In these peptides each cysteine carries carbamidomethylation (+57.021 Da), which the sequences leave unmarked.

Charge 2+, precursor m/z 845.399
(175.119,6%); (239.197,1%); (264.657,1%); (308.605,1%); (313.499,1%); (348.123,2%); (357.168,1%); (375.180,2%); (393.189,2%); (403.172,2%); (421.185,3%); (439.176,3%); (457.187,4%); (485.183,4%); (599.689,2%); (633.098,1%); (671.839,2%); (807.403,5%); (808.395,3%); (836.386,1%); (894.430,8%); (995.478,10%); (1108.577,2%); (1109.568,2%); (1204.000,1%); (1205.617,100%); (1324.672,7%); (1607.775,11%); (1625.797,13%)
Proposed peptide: EAM[Oxidation]HPLTSPYVTGDR (99%)
Mods: oxidation on M3; Elemental formula: C72H112N20O25S; Theoretical neutral mass: 1688.7828 Da; Cleavages seen: 7 of 14; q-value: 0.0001; Source protein: Trifunctional purine biosynthetic protein adenosine-3 (LOC113499068, A0A7E5W3W1); Position in protein: 783-797; Taxon: Trichoplusia ni; Measured neutral mass: 1688.783 Da
Fragment ions: 175.119 = y1, 807.403 = y7, 894.430 = y8, 995.478 = y9, 1108.577 = y10, 1205.617 = y11, 671.839 = y12++, 348.123 = b3, 485.183 = b4, 1324.672 = y12-H2O, 421.185 = b4-CH4SO, 457.187 = a4, 836.386 = parent-H2O++

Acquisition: The study covers Spodoptera frugiperda and Trichoplusia ni. Recorded for this sample: strain: High Five; material: cells; extract: tryptic peptides, high pH reversed-phase prefractionated; method: MaxQuant Andromeda peak list, HCD FTMS. Digestion enzyme: trypsin. The software merged each recognised isotope cluster into one peak at charge 1.